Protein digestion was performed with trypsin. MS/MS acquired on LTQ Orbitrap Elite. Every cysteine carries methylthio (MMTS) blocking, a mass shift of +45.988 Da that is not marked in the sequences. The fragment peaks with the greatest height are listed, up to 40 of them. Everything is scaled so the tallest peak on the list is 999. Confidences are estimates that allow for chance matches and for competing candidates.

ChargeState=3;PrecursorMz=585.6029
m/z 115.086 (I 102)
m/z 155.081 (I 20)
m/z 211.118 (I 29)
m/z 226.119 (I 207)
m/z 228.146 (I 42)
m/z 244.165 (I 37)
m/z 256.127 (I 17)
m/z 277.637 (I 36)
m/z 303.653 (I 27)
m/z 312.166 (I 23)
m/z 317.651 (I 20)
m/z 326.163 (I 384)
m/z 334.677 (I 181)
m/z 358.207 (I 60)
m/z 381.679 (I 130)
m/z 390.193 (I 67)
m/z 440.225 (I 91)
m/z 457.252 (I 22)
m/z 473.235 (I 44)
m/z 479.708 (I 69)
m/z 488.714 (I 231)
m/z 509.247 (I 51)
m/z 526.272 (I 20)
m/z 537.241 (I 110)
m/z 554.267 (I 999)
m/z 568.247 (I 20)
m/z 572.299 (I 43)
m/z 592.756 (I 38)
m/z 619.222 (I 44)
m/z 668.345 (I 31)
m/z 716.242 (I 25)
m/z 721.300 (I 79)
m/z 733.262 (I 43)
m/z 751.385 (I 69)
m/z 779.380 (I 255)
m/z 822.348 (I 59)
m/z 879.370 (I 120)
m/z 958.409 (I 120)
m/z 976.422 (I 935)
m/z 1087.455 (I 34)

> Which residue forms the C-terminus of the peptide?
Lysine, symbol K.

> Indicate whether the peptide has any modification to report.
No reportable modification.

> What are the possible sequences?
ARPDNPQPGTCVDNPK
ID confidence: confident, 99%

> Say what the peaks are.
ion	m/z
internal-PG	155.081
b2-NH3	211.118
internal-PQ	226.119
b2	228.146
y2	244.165
internal-PGT	256.127
b5^2+	277.637
b6-NH3^2+	317.651
b6^2+	326.163
y3	358.207
b7-NH3^2+	381.679
b7^2+	390.193
b4	440.225
y4	473.235
y9-H2O^2+	479.708
y9^2+	488.714
a5	526.272
b5-NH3	537.241
b5	554.267
y5	572.299
y11-NH3^2+	592.756
internal-PGTCVD	619.222
y6	721.300
a7	751.385
b7	779.380
y7	822.348
y8	879.370
y9-H2O	958.409
y9	976.422
y10-NH3	1087.455

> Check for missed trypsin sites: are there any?
No, none.

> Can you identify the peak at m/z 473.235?
m/z 473.235 is y4: the last 4 residues (DNPK), charge 1+.

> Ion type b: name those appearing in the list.
b2, b4, b5, b6 and b7.